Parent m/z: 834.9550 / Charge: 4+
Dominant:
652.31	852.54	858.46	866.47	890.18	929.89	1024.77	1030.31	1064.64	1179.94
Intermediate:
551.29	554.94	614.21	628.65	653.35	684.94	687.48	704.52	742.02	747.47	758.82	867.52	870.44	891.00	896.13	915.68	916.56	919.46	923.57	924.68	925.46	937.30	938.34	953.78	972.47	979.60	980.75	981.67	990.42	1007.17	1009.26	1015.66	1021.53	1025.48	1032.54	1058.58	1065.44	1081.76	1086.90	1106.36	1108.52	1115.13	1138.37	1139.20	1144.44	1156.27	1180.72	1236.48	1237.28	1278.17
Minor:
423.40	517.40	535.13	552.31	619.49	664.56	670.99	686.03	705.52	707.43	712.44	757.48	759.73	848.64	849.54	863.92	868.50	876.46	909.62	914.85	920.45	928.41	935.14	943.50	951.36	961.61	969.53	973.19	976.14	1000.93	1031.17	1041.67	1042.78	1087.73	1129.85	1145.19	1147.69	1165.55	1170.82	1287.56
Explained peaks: 423.40 = y3 | 551.29 = y4 | 554.94 = b10^2+ | 628.65 = b11^2+ | 652.31 = y5 | 653.35 = y5 13C | 684.94 = b12^2+ | 712.44 = b6 | 742.02 = b13^2+ | 747.47 = y6-H2O | 858.46 = b23^3+ | 866.47 = y7 | 867.52 = y7 13C | 929.89 = b25^3+ | 937.30 = b17^2+ | 961.61 = y8-H2O | 972.47 = b26^3+ | 979.60 = y8 | 980.75 = y8 13C | 1030.31 = b18^2+ | 1032.54 = y9-H2O or y18-H2O^2+ | 1041.67 = y18^2+ | 1064.64 = b28^3+ | 1086.90 = b19^2+ | 1108.52 = b10 | 1115.13 = y19^2+ | 1144.44 = b20^2+ | 1147.69 = y10-H2O | 1165.55 = y10 | 1179.94 = b21^2+ | 1236.48 = b22^2+
Candidates, best first:
1) YHIQGLPTVVFINPHGVWIDALTLTQFEK - 99%
Chemical formula: C159H238N38O41
Calculated mass: 3335.7707 Da
Precursor error: +6.1 ppm
Matched intensity: 46%
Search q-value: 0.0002
Residues whose order the peaks leave open: Y1-L6, P7-V10, P14-V17, F27-E28

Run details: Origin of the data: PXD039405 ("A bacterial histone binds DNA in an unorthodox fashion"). Experimental condition: organism: Bdellovibrio bacteriovorus; material: cells; extract: sucrose gradient top fraction (soluble cytosolic proteins); method: LTQ Orbitrap Velos, CID, 120 min stepped gradient. Proteins were digested with trypsin. The data were collected using CID fragmentation. Low-resolution MS/MS; allow 0.5 m/z on fragment masses.